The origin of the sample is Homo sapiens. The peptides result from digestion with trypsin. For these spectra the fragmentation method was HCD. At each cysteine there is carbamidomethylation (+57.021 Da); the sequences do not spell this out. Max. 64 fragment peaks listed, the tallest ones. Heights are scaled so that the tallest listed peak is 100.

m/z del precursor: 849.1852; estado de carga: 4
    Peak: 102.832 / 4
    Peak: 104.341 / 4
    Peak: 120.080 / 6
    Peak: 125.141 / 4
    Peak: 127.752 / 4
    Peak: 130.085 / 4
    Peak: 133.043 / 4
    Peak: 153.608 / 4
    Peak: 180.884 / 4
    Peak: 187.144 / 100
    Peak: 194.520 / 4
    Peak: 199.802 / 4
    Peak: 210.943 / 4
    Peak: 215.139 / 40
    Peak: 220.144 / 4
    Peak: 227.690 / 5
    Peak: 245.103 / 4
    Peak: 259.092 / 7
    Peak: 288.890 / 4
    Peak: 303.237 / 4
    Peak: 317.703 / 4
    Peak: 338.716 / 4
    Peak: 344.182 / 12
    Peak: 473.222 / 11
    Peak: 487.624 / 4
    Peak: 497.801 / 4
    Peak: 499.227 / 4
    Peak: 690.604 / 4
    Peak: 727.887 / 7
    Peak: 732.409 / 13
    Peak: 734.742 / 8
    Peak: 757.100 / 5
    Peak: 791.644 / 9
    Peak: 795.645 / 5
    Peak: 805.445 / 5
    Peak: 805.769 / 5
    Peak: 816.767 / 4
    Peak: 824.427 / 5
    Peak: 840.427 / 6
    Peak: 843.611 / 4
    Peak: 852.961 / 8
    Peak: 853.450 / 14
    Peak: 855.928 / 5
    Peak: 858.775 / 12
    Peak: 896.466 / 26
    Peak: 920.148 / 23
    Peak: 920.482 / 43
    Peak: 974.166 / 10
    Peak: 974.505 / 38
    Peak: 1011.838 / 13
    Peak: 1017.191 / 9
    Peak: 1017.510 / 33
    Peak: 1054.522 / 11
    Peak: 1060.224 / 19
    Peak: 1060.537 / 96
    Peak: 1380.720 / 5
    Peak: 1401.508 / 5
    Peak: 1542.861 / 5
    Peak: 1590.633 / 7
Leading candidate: TIEEYAICPDLRIDLSRLGRQEFDLENK (90%)
Mods: only the fixed ones
Elemental formula: C147H237N41O49S
Mass error: +2.4 ppm
Explained intensity: 66%
Bonds covered: 9 of 27
Protein match: Phosphoglucomutase-like protein 5 (PGM5, Q15124)
Location: 158-185
Observed mass: 3392.712 Da
Assigned peaks: imm. F (120.080); y1-NH3 (130.085); imm. C(cam) (133.043); a2 (187.144); b2 (215.139); int. EE (259.092); b3 (344.182); b4 (473.222); y18 3+ (734.742); y20 3+ (805.445); y14 2+ (852.961); y21 3+ (858.775); y22 3+ (896.466); y23 3+ (920.148); y23 3+ M+1 (920.482); y24 3+ (974.505); y25 3+ (1017.510); y26 3+ (1060.537)